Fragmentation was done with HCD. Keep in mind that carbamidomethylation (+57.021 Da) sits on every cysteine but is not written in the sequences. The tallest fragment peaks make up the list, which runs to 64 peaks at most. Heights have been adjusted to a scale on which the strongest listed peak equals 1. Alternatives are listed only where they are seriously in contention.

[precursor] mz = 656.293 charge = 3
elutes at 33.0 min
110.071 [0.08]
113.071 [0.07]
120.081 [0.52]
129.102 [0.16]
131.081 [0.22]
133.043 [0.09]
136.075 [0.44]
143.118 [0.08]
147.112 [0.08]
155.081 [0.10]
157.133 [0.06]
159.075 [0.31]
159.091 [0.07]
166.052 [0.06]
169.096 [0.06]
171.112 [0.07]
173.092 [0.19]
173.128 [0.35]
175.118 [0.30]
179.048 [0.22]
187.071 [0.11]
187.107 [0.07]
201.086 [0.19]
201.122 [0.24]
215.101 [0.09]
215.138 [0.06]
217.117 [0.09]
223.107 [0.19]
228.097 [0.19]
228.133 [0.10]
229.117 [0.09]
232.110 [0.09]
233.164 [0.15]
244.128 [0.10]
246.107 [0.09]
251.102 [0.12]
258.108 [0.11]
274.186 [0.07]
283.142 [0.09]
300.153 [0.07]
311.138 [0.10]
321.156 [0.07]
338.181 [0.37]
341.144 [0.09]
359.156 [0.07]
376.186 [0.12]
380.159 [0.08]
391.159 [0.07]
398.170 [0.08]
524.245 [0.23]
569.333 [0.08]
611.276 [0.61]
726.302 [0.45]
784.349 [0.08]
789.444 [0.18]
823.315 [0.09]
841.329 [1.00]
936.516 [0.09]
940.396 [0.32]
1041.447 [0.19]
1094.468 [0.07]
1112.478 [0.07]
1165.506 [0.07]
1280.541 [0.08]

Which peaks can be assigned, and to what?
- y1, 175.118
- y2, 338.181
- y4, 524.245
- y5, 611.276
- y6, 726.302
- y7, 841.329
- y8, 940.396
- y9, 1041.447
- y10, 1112.478
- b2, 159.075
- b3, 246.107
- b7, 784.349
- y2-NH3, 321.156
- y7-H2O, 823.315
- y10-H2O, 1094.468
- y11-H2O, 1165.506
- y12-H2O, 1280.541
- b3-H2O, 228.097
- b4-H2O, 391.159
- a2, 131.081
- int AT-H2O, 155.081
- int AT, 173.092
- int TV-CO, 173.128
- int DA, 187.071
- int VD-CO, 187.107
- int TV, 201.122
- int VD, 215.101
- int SY-CO, 223.107
- int ID, 229.117
- int AAT, 244.128
- int SY, 251.102
- int DAA, 258.108
- int YF-CO, 283.142
- int IDA, 300.153
- int YF, 311.138
- int DAAT, 359.156
- int FID, 376.186
- int SYF-H2O, 380.159
- int SYF, 398.170
- imm(F), 120.081
- imm(Y), 136.075

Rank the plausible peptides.
ASSYFIDAATVDDSGEYR - 0.99